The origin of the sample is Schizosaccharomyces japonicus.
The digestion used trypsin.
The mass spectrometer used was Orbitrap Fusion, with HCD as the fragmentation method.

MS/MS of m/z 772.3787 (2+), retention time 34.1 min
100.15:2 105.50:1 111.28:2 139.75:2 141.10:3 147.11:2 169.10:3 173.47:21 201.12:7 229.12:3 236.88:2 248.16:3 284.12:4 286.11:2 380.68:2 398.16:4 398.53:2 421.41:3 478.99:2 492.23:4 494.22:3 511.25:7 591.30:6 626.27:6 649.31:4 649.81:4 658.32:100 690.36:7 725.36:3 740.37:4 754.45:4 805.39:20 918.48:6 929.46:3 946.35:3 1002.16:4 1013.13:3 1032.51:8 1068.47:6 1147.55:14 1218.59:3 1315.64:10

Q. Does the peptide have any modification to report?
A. No, none to report.

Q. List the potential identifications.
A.
- EVPADNIDVVEDTK [confident]

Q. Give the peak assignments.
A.
m/z 141.10: internal PA-CO
m/z 147.11: y1
m/z 169.10: internal PA
m/z 201.12: a2
m/z 229.12: b2
m/z 248.16: y2
m/z 284.12: internal PAD
m/z 398.16: internal PADN
m/z 492.23: y4
m/z 494.22: b5-H2O
m/z 511.25: internal PADNI
m/z 591.30: y5
m/z 626.27: b6
m/z 649.31: y12-H2O++
m/z 649.81: y12-NH3++
m/z 658.32: y12++
m/z 690.36: y6
m/z 805.39: y7
m/z 918.48: y8
m/z 1032.51: y9
m/z 1147.55: y10
m/z 1218.59: y11
m/z 1315.64: y12

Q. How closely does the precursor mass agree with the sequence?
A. That is an error of +1.0 ppm, since the calculated m/z is 772.3779.